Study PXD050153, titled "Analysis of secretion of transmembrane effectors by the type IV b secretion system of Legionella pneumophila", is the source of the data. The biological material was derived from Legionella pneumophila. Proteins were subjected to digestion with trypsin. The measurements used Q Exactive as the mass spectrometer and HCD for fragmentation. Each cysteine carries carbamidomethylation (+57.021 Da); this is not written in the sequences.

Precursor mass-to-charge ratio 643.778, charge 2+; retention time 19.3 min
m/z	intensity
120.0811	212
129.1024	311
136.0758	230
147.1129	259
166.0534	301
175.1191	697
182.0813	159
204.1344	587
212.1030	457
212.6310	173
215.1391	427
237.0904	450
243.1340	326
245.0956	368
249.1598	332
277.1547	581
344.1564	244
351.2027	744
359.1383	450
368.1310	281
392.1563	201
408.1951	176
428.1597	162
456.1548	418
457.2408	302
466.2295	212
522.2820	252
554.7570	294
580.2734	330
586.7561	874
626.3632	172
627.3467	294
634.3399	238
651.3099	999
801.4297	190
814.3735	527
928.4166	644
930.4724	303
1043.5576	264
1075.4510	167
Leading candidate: GGPM(ox)NYANDFGK
Posterior probability: 0.99
Competing matches: none in contention
Formula: C55H79N15O19S
Intensity explained: 55%
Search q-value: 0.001
Observed mass: 1285.541 Da
Order not shown by the fragments: none
Fragment matches:
651.3099 → y6
586.7561 → y10 2+
351.2027 → y3
928.4166 → y8
204.1344 → y2
814.3735 → y7
212.1030 → b3
359.1383 → b4
456.1548 → b5-NH3
245.0956 → internal PM(ox)
580.2734 → y5
129.1024 → y1-H2O
554.7570 → y10-CH4SO 2+
147.1129 → y1
136.0758 → imm Y
120.0811 → imm F
466.2295 → y4
1075.4510 → y9